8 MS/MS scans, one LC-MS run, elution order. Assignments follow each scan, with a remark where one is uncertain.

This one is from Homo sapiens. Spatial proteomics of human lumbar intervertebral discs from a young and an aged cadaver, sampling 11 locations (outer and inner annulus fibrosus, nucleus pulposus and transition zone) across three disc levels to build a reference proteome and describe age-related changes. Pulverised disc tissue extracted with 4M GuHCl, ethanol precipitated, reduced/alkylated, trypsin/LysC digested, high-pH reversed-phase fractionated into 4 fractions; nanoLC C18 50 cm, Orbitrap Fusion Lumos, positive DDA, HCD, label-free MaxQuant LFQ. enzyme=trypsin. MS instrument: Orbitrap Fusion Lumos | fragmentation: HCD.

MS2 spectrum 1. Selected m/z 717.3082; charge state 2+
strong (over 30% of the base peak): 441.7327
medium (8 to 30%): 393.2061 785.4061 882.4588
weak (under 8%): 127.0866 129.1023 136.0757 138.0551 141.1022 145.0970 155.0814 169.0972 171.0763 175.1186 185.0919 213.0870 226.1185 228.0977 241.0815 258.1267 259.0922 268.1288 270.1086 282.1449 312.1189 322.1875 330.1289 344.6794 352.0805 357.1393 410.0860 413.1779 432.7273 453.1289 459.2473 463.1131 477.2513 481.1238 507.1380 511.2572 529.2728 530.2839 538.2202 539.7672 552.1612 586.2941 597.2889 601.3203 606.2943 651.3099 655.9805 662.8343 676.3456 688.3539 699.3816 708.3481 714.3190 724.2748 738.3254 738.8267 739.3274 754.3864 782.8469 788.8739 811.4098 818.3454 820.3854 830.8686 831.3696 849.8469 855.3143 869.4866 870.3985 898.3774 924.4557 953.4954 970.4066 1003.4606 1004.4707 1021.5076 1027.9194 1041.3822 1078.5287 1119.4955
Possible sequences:
  AC[+47.9847]EEAPPSAAHFR: fairly confident, 85%
Calculated monoisotopic mass: 1432.6041 Da; Bonds covered: 11 of 12; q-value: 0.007
Fragment annotation: 141.1022 = internal-AP-CO | 169.0972 = internal-AP | 175.1186 = y1 | 185.0919 = internal-PS | 241.0815 = internal-EE-H2O | 259.0922 = internal-EE | 282.1449 = internal-PPS | 312.1189 = internal-EEA-H2O | 322.1875 = y2 | 330.1289 = internal-EEA | 344.6794 = y6++ | 352.0805 = b3 | 393.2061 = y7++ | 410.0860 = internal-C[+47.9847]EE | 432.7273 = y8-H2O++ | 441.7327 = y8++ | 453.1289 = a4 | 459.2473 = y3 | 463.1131 = b4-H2O | 477.2513 = y9++ | 481.1238 = b4 | 530.2839 = y4 | 552.1612 = b5 | 597.2889 = y11-H2O++ | 601.3203 = y5 | 606.2943 = y11++ | 688.3539 = y6 | 785.4061 = y7 | 882.4588 = y8 | 953.4954 = y9

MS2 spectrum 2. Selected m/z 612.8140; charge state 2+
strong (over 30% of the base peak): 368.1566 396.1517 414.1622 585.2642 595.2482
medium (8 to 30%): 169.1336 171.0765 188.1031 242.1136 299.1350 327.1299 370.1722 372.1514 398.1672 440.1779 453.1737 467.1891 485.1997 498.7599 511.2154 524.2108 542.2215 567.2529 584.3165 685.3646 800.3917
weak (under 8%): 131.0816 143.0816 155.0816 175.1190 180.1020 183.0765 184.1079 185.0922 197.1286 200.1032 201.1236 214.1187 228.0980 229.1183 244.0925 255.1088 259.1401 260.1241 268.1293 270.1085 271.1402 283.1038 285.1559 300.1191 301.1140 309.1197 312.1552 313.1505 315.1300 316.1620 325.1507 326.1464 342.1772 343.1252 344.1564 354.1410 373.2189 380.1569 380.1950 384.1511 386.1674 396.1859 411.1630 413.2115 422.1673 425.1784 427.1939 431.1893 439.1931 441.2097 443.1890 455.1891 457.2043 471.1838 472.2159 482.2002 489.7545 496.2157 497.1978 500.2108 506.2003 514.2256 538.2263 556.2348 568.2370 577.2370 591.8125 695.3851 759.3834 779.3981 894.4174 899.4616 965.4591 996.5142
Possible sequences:
  LDPVDTPNPTR: fairly confident, 90%
Calculated monoisotopic mass: 1223.6146 Da; Bonds covered: 7 of 10; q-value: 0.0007
Fragment annotation: 175.1190 = y1 | 201.1236 = a2 | 229.1183 = b2 | 259.1401 = y2-NH3 | 373.2189 = y3 | 489.7545 = y9-H2O++ | 498.7599 = y9++ | 584.3165 = y5 | 685.3646 = y6 | 800.3917 = y7 | 899.4616 = y8 | 996.5142 = y9

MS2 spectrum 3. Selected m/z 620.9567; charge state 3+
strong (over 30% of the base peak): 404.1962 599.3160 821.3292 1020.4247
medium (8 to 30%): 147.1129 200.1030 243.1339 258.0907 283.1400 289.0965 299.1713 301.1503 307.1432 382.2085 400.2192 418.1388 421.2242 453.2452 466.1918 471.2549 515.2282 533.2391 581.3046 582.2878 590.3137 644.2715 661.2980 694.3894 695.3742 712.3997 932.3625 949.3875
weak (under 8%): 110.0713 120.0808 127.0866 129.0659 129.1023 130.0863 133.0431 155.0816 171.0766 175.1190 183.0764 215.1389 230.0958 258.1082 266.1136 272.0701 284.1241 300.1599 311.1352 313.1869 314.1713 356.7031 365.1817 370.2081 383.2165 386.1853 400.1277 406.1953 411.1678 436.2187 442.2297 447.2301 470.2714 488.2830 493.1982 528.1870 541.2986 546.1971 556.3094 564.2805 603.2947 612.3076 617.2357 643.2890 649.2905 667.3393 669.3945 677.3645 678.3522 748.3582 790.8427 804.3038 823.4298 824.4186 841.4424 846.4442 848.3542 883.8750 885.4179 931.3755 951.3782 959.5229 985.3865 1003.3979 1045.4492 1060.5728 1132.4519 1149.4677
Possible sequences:
  [+43.0058]-EKVAQLEAQC[+57.0215]QEPC[+57.0215]K: fairly confident, 85%
  EK[+43.0058]VAQLEAQC[+57.0215]QEPC[+57.0215]K: doubtful, 5%
These differ only in where the modification sits.
Calculated monoisotopic mass: 1859.8506 Da; Bonds covered: 13 of 14
Fragment annotation (best match): 129.1023 = y1-H2O | 130.0863 = y1-NH3 | 133.0431 = immonium C(cam) | 147.1129 = y1 | 200.1030 = internal-AQ | 215.1389 = internal-LE-CO | 230.0958 = internal-PC[+57.0215]-CO | 243.1339 = internal-LE | 258.0907 = internal-PC[+57.0215] | 258.1082 = internal-QE | 283.1400 = b2-H2O | 284.1241 = b2-NH3 | 289.0965 = internal-QC[+57.0215] | 299.1713 = internal-VAQ | 300.1599 = b5++ | 301.1503 = b2 | 307.1432 = y2 | 313.1869 = internal-AQL | 314.1713 = internal-LEA | 356.7031 = b6++ | 382.2085 = b3-H2O | 386.1853 = y3-H2O | 400.1277 = internal-C[+57.0215]QE-H2O | 400.2192 = b3 | 404.1962 = y3 | 411.1678 = y6++ | 418.1388 = internal-C[+57.0215]QE | 421.2242 = b7++ | 442.2297 = internal-AQLE | 453.2452 = b4-H2O | 466.1918 = y7-H2O++ | 471.2549 = b4 | 515.2282 = y4-H2O | 533.2391 = y4 | 546.1971 = internal-QC[+57.0215]QE | 581.3046 = b5-H2O | 582.2878 = b5-NH3 | 599.3160 = b5 | 643.2890 = y5-H2O | 644.2715 = y5-NH3 | 661.2980 = y5 | 694.3894 = b6-H2O | 695.3742 = b6-NH3 | 712.3997 = b6 | 804.3038 = y6-NH3 | 821.3292 = y6 | 823.4298 = b7-H2O | 824.4186 = b7-NH3 | 841.4424 = b7 | 931.3755 = y7-H2O | 932.3625 = y7-NH3 | 949.3875 = y7 | 1003.3979 = y8-NH3 | 1020.4247 = y8 | 1149.4677 = y9

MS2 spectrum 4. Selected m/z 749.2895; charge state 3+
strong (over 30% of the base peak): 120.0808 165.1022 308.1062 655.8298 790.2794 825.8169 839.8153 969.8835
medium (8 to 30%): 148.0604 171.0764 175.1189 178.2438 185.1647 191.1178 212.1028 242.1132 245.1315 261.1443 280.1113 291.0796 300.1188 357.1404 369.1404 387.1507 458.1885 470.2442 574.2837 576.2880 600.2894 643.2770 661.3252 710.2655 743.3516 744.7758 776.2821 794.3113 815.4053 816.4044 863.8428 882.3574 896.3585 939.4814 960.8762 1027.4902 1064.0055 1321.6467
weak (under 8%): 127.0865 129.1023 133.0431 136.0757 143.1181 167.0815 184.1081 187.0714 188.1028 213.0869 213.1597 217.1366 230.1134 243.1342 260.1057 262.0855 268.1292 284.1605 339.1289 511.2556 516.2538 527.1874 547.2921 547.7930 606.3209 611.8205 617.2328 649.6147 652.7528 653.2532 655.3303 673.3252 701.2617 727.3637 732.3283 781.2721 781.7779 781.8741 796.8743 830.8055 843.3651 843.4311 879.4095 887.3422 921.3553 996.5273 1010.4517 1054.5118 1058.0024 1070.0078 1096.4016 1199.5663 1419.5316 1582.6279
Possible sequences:
  FC[+57.0215]PDGSPSEC[+57.0215]HEHADC[+57.0215]VLE: fairly confident, 90%
Calculated monoisotopic mass: 2244.8511 Da; Bonds covered: 7 of 18; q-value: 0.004
Fragment annotation: 120.0808 = immonium F | 133.0431 = immonium C(cam) | 148.0604 = y1 | 242.1132 = internal-GSP | 243.1342 = y2-H2O | 261.1443 = y2 | 280.1113 = a2 | 308.1062 = b2 | 357.1404 = internal-PDGS | 387.1507 = b3-H2O | 843.3651 = y7 | 863.8428 = y15++ | 921.3553 = y16++ | 960.8762 = y17-H2O++ | 969.8835 = y17++ | 1582.6279 = y13

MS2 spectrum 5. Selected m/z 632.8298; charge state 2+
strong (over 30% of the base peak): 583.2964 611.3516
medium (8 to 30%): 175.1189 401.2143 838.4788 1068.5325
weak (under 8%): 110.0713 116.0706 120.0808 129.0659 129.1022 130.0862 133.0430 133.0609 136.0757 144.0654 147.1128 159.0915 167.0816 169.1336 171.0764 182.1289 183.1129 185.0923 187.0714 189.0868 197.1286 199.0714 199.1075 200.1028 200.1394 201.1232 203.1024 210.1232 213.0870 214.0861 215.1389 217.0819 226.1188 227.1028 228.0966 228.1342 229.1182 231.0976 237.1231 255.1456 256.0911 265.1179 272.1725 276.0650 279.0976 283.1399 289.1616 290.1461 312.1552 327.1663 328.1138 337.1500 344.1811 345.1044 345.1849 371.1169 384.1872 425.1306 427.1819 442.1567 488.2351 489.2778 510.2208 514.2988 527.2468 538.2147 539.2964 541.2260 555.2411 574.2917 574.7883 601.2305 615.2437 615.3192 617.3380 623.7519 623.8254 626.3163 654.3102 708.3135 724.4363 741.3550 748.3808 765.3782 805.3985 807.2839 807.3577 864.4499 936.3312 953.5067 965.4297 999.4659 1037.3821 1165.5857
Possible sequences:
  VPN[+0.9840]N[+0.9840]NLPIPER: confident, 99%
Calculated monoisotopic mass: 1263.6459 Da; Bonds covered: 9 of 10; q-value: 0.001
Fragment annotation: 169.1336 = a2 | 175.1189 = y1 | 185.0923 = internal-PN[+0.9840]-CO | 197.1286 = b2 | 199.1075 = internal-PE-CO | 200.1394 = internal-NL-CO | 213.0870 = internal-PN[+0.9840] | 227.1028 = internal-PE | 228.1342 = internal-NL | 312.1552 = b3 | 328.1138 = internal-PN[+0.9840]N[+0.9840] | 345.1044 = internal-N[+0.9840]N[+0.9840]N | 384.1872 = y3-NH3 | 401.2143 = y3 | 427.1819 = b4 | 442.1567 = internal-PN[+0.9840]N[+0.9840]N | 514.2988 = y4 | 541.2260 = b5 | 555.2411 = internal-PN[+0.9840]N[+0.9840]NL | 574.2917 = y10-H2O++ | 574.7883 = y10-NH3++ | 583.2964 = y10++ | 611.3516 = y5 | 623.8254 = precursor-H2O++ | 626.3163 = a6 | 654.3102 = b6 | 724.4363 = y6 | 838.4788 = y7 | 864.4499 = b8 | 953.5067 = y8 | 1068.5325 = y9 | 1165.5857 = y10

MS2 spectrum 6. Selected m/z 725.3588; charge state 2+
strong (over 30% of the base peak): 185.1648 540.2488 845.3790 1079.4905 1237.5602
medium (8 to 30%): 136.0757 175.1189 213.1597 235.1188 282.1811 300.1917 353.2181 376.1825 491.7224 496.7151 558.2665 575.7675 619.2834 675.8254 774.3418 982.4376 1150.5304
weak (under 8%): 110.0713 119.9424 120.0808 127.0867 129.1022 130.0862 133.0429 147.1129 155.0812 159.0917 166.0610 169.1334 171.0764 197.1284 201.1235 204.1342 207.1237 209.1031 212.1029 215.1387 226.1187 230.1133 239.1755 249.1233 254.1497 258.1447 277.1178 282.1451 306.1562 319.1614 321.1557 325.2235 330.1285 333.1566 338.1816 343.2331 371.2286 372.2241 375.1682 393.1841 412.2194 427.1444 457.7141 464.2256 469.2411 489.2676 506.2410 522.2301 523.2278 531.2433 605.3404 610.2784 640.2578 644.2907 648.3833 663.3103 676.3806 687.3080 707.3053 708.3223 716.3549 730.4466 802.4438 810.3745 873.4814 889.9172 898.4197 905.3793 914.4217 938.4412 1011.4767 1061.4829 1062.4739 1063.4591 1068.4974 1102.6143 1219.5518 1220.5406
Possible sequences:
  VISAPHASEGYYR: confident, 99%
Calculated monoisotopic mass: 1448.7048 Da; Bonds covered: 11 of 12; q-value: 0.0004
Fragment annotation: 110.0713 = immonium H | 136.0757 = immonium Y | 175.1189 = y1 | 185.1648 = a2 | 201.1235 = internal-IS | 207.1237 = internal-PH-CO | 209.1031 = internal-HA | 213.1597 = b2 | 235.1188 = internal-PH | 282.1811 = b3-H2O | 300.1917 = b3 | 306.1562 = internal-APH | 321.1557 = y2-NH3 | 338.1816 = y2 | 343.2331 = a4 | 353.2181 = b4-H2O | 371.2286 = b4 | 491.7224 = y8++ | 522.2301 = internal-PHASE | 531.2433 = y9-H2O++ | 540.2488 = y9++ | 558.2665 = y4 | 575.7675 = y10++ | 605.3404 = b6 | 610.2784 = y11-H2O++ | 619.2834 = y11++ | 648.3833 = a7 | 675.8254 = y12++ | 676.3806 = b7 | 687.3080 = y5 | 716.3549 = precursor-H2O++ | 774.3418 = y6 | 845.3790 = y7 | 982.4376 = y8 | 1061.4829 = y9-H2O | 1079.4905 = y9 | 1150.5304 = y10 | 1219.5518 = y11-H2O | 1220.5406 = y11-NH3 | 1237.5602 = y11

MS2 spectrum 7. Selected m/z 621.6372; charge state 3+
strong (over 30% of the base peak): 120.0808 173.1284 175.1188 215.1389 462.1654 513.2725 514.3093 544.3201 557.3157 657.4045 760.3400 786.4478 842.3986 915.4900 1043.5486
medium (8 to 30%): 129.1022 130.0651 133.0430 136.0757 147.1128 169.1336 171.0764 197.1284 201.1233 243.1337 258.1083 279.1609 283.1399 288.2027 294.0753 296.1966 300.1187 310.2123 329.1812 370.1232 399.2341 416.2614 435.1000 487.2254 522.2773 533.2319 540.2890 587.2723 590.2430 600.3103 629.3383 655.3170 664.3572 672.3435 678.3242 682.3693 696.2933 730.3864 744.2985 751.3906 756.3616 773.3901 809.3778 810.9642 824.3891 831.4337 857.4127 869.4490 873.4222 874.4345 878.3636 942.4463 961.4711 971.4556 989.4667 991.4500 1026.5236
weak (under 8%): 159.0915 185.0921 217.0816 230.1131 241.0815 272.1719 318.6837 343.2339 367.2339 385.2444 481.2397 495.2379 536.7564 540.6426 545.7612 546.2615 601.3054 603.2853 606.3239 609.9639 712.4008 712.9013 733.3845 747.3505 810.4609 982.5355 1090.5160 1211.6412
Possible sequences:
  ELRPWC[+57.0215]FTTDPNK[+43.0058]R: fairly confident, 90%
Calculated monoisotopic mass: 1861.8894 Da; Bonds covered: 9 of 13; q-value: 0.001
Fragment annotation: 120.0808 = immonium F | 133.0430 = immonium C(cam) | 159.0915 = immonium W | 175.1188 = y1 | 215.1389 = a2 | 243.1337 = b2 | 279.1609 = y4++ | 399.2341 = b3 | 495.2379 = b7++ | 536.7564 = b8-H2O++ | 540.2890 = y4-NH3 | 545.7612 = b8++ | 546.2615 = b8++ isotope | 557.3157 = y4 | 655.3170 = y5-NH3 | 664.3572 = b5-H2O | 672.3435 = y5 | 682.3693 = b5 | 756.3616 = y6-NH3 | 773.3901 = y6 | 824.3891 = b6-H2O | 842.3986 = b6 | 857.4127 = y7-NH3 | 874.4345 = y7 | 961.4711 = a7 | 971.4556 = b7-H2O | 989.4667 = b7 | 1090.5160 = b8

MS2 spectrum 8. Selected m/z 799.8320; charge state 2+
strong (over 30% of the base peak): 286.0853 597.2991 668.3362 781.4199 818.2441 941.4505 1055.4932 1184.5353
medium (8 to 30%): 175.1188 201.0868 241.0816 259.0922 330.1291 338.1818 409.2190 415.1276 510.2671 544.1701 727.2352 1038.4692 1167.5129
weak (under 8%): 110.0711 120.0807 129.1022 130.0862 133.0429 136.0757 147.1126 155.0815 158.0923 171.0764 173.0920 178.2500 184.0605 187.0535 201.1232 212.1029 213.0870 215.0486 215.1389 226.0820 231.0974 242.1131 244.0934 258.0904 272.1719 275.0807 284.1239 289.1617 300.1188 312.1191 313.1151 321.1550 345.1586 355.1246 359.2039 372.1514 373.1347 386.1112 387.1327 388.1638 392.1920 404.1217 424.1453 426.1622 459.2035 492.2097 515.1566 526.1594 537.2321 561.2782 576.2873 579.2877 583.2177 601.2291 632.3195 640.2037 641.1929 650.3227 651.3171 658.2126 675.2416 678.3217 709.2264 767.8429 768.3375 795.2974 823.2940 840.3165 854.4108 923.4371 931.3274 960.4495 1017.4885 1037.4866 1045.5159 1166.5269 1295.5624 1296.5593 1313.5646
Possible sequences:
  C[+39.9949]AAEENC[+57.0215]LASTAYR: leaning, 75%
Fragment annotation: 133.0429 = immonium C(cam) | 136.0757 = immonium Y | 155.0815 = internal-TA-H2O | 158.0923 = y1-NH3 | 173.0920 = internal-TA | 175.1188 = y1 | 187.0535 = a2 | 201.0868 = internal-AE | 215.0486 = b2 | 226.0820 = internal-EN-H2O | 231.0974 = internal-EE-CO | 241.0816 = internal-EE-H2O | 244.0934 = internal-EN | 258.0904 = a3 | 259.0922 = internal-EE | 275.0807 = internal-NC[+57.0215] | 286.0853 = b3 | 312.1191 = internal-AEE-H2O | 321.1550 = y2-NH3 | 330.1291 = internal-AEE | 338.1818 = y2 | 345.1586 = internal-C[+57.0215]LA | 355.1246 = internal-EEN-H2O | 373.1347 = internal-EEN | 386.1112 = internal-ENC[+57.0215]-H2O | 387.1327 = a4 | 388.1638 = internal-NC[+57.0215]L | 392.1920 = y3-NH3 | 404.1217 = internal-ENC[+57.0215] | 409.2190 = y3 | 415.1276 = b4 | 459.2035 = internal-NC[+57.0215]LA | 510.2671 = y4 | 526.1594 = b5-H2O | 544.1701 = b5 | 579.2877 = y5-H2O | 597.2991 = y5 | 640.2037 = b6-H2O | 641.1929 = b6-NH3 | 650.3227 = y6-H2O | 658.2126 = b6 | 668.3362 = y6 | 781.4199 = y7 | 818.2441 = b7 | 923.4371 = y8-H2O | 931.3274 = b8 | 941.4505 = y8 | 1037.4866 = y9-H2O | 1038.4692 = y9-NH3 | 1055.4932 = y9 | 1166.5269 = y10-H2O | 1167.5129 = y10-NH3 | 1184.5353 = y10 | 1295.5624 = y11-H2O | 1296.5593 = y11-NH3